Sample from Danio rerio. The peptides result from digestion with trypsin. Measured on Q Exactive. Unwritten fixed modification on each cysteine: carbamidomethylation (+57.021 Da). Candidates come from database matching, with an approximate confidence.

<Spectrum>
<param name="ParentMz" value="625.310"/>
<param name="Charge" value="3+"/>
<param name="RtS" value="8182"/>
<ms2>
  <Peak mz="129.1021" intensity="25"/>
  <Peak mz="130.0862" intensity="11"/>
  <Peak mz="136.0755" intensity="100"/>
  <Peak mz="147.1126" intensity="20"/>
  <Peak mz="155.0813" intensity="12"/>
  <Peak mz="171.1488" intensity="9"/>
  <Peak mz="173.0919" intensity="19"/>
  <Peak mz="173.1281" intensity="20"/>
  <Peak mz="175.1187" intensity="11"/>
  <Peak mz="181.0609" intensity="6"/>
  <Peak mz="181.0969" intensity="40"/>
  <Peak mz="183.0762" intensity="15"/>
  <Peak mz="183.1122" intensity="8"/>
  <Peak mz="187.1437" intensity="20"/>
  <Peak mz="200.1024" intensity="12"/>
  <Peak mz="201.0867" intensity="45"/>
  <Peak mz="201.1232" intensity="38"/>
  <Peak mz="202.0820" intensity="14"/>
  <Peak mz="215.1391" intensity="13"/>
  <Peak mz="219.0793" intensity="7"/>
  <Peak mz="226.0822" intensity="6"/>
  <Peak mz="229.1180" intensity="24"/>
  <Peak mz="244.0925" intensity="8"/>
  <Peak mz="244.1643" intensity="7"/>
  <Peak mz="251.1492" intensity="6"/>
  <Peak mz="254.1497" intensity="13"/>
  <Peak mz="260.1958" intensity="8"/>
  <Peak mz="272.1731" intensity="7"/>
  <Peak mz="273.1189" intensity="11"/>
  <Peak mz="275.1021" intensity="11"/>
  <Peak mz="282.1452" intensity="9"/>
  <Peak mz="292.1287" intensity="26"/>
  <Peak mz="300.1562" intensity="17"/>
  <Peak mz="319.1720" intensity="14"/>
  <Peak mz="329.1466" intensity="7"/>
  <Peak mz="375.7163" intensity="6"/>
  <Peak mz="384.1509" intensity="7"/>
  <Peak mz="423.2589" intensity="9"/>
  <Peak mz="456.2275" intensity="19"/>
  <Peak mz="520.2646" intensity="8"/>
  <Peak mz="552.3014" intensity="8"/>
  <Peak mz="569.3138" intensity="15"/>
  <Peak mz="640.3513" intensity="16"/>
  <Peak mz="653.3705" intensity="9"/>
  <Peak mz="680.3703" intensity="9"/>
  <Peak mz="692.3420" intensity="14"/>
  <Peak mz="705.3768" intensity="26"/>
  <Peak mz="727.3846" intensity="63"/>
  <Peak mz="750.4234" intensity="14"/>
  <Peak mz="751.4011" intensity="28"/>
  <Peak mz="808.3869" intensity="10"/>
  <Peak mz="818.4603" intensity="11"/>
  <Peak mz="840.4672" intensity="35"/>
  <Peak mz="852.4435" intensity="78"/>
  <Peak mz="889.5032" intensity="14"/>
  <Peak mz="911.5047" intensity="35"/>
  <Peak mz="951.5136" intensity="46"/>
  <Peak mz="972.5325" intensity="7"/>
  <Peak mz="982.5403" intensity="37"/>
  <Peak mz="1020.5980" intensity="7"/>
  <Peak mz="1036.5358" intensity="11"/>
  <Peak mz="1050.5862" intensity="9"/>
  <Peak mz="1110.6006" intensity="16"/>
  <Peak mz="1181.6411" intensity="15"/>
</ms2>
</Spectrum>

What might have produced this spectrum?
YQSNAEAQAAISALHGSR
How sure: 99%

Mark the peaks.
136.08 (immonium Y) | 175.12 (y_1) | 273.12 (internal-SNA) | 275.10 (b_2-NH3) | 292.13 (b_2) | 319.17 (y_3) | 329.15 (internal-EAQ) | 456.23 (y_4) | 569.31 (y_5) | 640.35 (y_6) | 727.38 (y_7) | 840.47 (y_8) | 911.50 (y_9) | 982.54 (y_10) | 1110.60 (y_11) | 1181.64 (y_12)
Probably mixed in: EAVVTAQEYLK, 2+, precursor 625.84. Ions: 147.11 (y_1) | 201.09 (b_2) | 260.20 (y_2) | 300.16 (b_3) | 423.26 (y_3) | 552.30 (y_4) | 751.40 (y_6) | 852.44 (y_7) | 951.51 (y_8) | 1050.59 (y_9)